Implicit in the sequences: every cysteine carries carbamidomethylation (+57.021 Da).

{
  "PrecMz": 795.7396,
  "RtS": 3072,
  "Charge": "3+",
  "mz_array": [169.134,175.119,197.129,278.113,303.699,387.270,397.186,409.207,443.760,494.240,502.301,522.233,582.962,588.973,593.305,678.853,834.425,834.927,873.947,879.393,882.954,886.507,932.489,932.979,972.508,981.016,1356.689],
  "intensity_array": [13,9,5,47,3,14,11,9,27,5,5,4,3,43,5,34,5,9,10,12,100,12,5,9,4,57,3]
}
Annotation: 882.954 is y15++, 981.016 is y17++, 278.113 is b3, 678.853 is y11++, 443.760 is y7++, 387.270 is y3, 169.134 is int PV-CO, 886.507 is y7, 873.947 is y15-H2O++, 834.927 is y14++ isotope, 175.119 is y1, 409.207 is int PPVD, 197.129 is int PV, 502.301 is y4, 494.240 is a5, 834.425 is y14++, 932.489 is y16++, 972.508 is y17-NH3++, 522.233 is b5, 1356.689 is y11
Top hit: GGYFPVPPVDHFADLRDDIVR (99%)
Formula: C110H161N29O31
Theoretical neutral mass: 2384.1913 Da
Error: +2.4 ppm
Intensity explained: 82%
Source protein: Glutamine synthetase (RAM_06235, A0A9R0NSC7)
Position in protein: 180-200
Organism: Amycolatopsis mediterranei
Observed mass: 2384.197 Da

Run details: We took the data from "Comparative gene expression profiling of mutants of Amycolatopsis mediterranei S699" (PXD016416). Organism(s): Amycolatopsis mediterranei S699. Proteolysis was carried out with trypsin. Spectra were acquired on Q Exactive.